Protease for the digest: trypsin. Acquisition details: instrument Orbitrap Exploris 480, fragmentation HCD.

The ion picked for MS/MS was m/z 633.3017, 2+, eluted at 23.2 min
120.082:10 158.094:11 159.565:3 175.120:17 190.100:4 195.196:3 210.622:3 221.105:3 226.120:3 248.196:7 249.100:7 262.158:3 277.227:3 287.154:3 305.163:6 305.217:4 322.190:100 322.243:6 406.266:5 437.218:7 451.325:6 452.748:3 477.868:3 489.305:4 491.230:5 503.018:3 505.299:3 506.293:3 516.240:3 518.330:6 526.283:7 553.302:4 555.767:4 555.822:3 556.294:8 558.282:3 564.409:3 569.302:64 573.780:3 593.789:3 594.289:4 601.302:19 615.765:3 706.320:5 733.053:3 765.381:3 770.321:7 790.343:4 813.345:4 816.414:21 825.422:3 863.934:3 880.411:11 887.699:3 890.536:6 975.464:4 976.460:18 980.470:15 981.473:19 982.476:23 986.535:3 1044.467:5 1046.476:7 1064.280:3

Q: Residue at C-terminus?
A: R (arginine).

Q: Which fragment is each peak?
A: y2 = 322.190 | parent-CH4SO 2+ = 601.302 | y1 = 175.120 | b5-CH4SO = 880.411 | y1-NH3 = 158.094 | imm F = 120.082 | y3 = 437.218 | y2-NH3 = 305.163 | b1 = 406.266 | cleaved tag = 305.217 | b2 = 553.302 | b2-CH4SO = 489.305 | b4-CH4SO = 765.381

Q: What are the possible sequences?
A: (tmtpro)-TM(ox)M(ox)EDFR
Est. probability: 98%

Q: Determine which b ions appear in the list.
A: b1 and b2.